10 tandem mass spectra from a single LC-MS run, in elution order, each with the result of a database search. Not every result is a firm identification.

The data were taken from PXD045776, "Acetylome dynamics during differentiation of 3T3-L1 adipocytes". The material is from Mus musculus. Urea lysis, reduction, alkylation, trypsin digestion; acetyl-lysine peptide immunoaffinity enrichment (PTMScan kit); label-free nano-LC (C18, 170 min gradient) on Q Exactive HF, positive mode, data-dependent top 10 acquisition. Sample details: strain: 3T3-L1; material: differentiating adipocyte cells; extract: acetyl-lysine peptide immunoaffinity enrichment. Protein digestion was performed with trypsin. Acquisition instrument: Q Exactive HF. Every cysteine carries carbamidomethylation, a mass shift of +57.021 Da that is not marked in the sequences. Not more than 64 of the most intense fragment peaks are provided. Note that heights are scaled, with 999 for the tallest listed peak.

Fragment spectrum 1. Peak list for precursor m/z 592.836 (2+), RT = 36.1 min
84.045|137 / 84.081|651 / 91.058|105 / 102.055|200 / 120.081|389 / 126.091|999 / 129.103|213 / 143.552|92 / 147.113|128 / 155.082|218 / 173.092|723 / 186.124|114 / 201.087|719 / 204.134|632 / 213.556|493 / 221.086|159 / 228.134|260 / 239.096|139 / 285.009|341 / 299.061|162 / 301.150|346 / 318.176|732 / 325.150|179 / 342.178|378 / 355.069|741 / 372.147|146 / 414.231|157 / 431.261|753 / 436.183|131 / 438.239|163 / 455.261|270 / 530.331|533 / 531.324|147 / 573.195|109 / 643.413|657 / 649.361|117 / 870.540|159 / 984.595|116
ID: AENGK(+42.01)LVINGK (99%)
Peak labels: immonium E-H2O 84.045, immonium K-NH3 84.081, immonium E 102.055, immonium K(ac)-NH3 126.091, y1-H2O 129.103, y1 147.113, a2 173.092, y2-H2O 186.124, b2 201.087, y2 204.134, internal GK(+42.01) 228.134, y3-NH3 301.150, y3 318.176, internal NGK(+42.01) 342.178, b4 372.147, y4-NH3 414.231, y4 431.261, internal NGK(+42.01)L 455.261, y5 530.331, y6 643.413, y8 870.540

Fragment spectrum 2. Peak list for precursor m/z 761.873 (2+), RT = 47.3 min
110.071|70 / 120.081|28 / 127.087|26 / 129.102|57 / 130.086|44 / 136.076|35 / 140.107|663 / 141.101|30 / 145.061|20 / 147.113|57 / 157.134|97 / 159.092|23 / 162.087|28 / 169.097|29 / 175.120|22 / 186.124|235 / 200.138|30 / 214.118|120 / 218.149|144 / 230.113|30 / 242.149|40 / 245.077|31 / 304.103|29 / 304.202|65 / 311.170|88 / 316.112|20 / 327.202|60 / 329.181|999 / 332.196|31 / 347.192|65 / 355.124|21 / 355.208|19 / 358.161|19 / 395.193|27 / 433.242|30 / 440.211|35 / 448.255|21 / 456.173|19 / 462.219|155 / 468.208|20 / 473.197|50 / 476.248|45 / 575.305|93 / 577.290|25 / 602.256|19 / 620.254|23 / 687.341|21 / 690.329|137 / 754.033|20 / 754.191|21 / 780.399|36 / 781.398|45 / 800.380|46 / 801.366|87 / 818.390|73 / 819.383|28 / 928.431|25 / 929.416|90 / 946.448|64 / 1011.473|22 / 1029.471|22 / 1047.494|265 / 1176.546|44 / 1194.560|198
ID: SGK(+56.03)FTQQDIDEAK (90%)
Peak labels: immonium F 120.081, y1-H2O 129.102, y1-NH3 130.086, b2 145.061, y1 147.113, y2-H2O 200.138, y2 218.149, internal TQ 230.113, internal GK(+56.03) 242.149, internal DE 245.077, internal K(+56.03)F-CO 304.202, b3-H2O 311.170, internal DEA 316.112, b3 329.181, internal K(+56.03)F 332.196, y3 347.192, internal IDE 358.161, internal K(+56.03)FT 433.242, a4 448.255, y4 462.219, internal TQQD 473.197, b4 476.248, y5 575.305, b5 577.290, b6-H2O 687.341, y6 690.329, y7-H2O 800.380, y7-NH3 801.366, y7 818.390, y8-H2O 928.431, y8-NH3 929.416, y8 946.448, y9-H2O 1029.471, y9 1047.494, b10 1176.546, y10 1194.560

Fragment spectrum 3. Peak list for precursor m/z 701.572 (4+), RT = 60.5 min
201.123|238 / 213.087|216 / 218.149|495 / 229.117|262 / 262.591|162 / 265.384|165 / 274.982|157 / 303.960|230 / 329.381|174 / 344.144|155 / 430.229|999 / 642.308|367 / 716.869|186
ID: IDDPTDSK(+42.01)PEDWDKPEHIPDPDAK as its M+1 isotope (35%); or IDDPTDSKPEDWDK(+42.01)PEHIPDPDAK as its M+1 isotope (25%)
Localization is not certain.
Peak labels (first sequence): a2 201.123, internal DP 213.087, y2 218.149, b2 229.117, b3 344.144, y4 430.229, y6 642.308

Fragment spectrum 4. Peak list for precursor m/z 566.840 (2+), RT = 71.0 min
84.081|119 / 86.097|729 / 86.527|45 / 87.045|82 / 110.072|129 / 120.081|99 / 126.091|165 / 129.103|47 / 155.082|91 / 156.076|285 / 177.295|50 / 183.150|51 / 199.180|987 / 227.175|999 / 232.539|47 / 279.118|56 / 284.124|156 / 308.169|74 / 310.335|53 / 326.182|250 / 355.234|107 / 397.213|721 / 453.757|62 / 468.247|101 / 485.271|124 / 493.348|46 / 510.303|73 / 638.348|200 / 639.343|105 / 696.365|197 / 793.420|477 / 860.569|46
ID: LLLPGELAK(+42.01)H (99%)
Peak labels: immonium L/I 86.097, immonium H 110.072, immonium K(ac)-NH3 126.091, internal PG 155.082, y1 156.076, a2 199.180, b2 227.175, internal PGE 284.124, y2-H2O 308.169, y2 326.182, internal LAK(+42.01) 355.234, y3 397.213, y8(2+) 453.757, internal PGELA 468.247, y4 510.303, internal PGELAK(+42.01) 638.348, y5 639.343, y6 696.365, y7 793.420

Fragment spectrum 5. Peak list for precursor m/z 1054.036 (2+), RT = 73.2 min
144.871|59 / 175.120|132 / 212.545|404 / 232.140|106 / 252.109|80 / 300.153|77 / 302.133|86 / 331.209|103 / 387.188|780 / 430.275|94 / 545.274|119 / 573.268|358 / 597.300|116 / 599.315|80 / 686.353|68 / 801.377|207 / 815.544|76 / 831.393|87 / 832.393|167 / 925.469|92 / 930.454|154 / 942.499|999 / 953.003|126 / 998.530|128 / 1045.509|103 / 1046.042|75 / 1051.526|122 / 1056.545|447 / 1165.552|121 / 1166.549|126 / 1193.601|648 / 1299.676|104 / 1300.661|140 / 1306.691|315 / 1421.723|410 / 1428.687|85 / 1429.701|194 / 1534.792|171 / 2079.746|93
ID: SDK(+56.03)WIDIHNPATNEVVGR (90%)
Peak labels: y1 175.120, y2 232.140, internal HN 252.109, internal DK(+56.03) 300.153, y3 331.209, b3 387.188, y4 430.275, a4 545.274, b4 573.268, y11(2+) 597.300, internal DK(+56.03)WI 599.315, b5 686.353, b6 801.377, y9-NH3 925.469, y9 942.499, y16(2+) 953.003, parent-NH3(2+) 1045.509, b8 1051.526, y10 1056.545, b9 1165.552, b9 iso1 1166.549, y11 1193.601, y12 1306.691, y13 1421.723, y14 1534.792

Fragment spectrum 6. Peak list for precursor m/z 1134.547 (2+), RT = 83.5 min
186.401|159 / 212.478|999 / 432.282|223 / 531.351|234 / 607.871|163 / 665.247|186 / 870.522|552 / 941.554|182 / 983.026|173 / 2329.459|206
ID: AANEAGYFNEEMAPIEVK(+56.03)TK (35%)
Peak labels: y3 432.282, y4 531.351, y7 870.522, y8 941.554

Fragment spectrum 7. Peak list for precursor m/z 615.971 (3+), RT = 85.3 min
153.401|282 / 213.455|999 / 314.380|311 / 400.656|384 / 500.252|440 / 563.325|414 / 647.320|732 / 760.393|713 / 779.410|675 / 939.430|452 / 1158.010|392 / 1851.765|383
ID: PPSAFFLFCSEYRPK (90%)
Peak labels: b5 500.252, y4 563.325, b6 647.320, b7 760.393, y6 779.410, y7 939.430

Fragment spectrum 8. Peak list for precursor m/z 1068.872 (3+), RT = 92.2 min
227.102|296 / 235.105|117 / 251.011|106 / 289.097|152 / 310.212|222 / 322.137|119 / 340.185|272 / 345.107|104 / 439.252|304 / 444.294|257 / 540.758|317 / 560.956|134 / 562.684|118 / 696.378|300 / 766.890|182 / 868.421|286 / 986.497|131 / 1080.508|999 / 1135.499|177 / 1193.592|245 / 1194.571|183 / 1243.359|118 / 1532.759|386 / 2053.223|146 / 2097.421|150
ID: YASICQQNGIVPIVEPEILPDGDHDLK(+27.99)R (40%)
Peak labels: internal EP 227.102, b2 235.105, internal CQ 289.097, internal IVP 310.212, b3 322.137, y5-NH3(2+) 340.185, internal PIVE 439.252, y3 444.294, y9(2+) 540.758, y5 696.378, y13(2+) 766.890, y7 868.421, y9 1080.508, b10 1135.499, y10 1193.592, y13 1532.759

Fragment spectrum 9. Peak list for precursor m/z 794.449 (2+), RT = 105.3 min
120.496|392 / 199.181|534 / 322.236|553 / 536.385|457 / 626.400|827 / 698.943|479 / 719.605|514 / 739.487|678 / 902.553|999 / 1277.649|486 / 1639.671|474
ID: LLDASWYLPK(+56.03)LGR (35%)
Peak labels: a2 199.181, y5 626.400, y6 739.487, y7 902.553

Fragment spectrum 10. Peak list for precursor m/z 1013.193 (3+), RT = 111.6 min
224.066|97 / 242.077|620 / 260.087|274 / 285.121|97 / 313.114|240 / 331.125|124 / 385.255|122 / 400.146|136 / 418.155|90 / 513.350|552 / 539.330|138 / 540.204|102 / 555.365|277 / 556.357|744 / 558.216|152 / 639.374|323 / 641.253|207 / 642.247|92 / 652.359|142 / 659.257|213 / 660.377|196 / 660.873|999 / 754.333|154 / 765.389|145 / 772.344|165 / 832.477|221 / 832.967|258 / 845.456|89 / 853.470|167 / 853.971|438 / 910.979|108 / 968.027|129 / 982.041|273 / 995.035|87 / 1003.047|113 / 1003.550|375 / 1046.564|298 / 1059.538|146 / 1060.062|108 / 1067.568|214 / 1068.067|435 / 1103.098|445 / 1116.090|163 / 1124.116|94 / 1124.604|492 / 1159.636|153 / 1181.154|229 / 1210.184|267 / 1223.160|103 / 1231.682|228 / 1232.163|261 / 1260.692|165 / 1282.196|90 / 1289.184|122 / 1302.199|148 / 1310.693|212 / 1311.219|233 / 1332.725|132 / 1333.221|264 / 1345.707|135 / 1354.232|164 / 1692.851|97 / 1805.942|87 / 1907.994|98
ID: DGSASGTTLLEALDCILPPTRPTDK(+43.01)PLR (85%)
Peak labels: b3-H2O 242.077, b3 260.087, b4-H2O 313.114, b4 331.125, y3 385.255, b5-H2O 400.146, b5 418.155, y4-NH3 539.330, y4 556.357, b7-H2O 558.216, y11-NH3(2+) 652.359, b8-H2O 659.257, y11(2+) 660.873, b9-H2O 772.344, y14-NH3(2+) 845.456, y14(2+) 853.971, y16(2+) 968.027, y17-NH3(2+) 995.035, y17(2+) 1003.550, y18(2+) 1068.067, y19-NH3(2+) 1116.090, y19(2+) 1124.604, y20(2+) 1181.154, y21-NH3(2+) 1223.160, y21(2+) 1231.682, y22(2+) 1282.196, y23-NH3(2+) 1302.199, y23(2+) 1310.693, y24-NH3(2+) 1345.707, y24(2+) 1354.232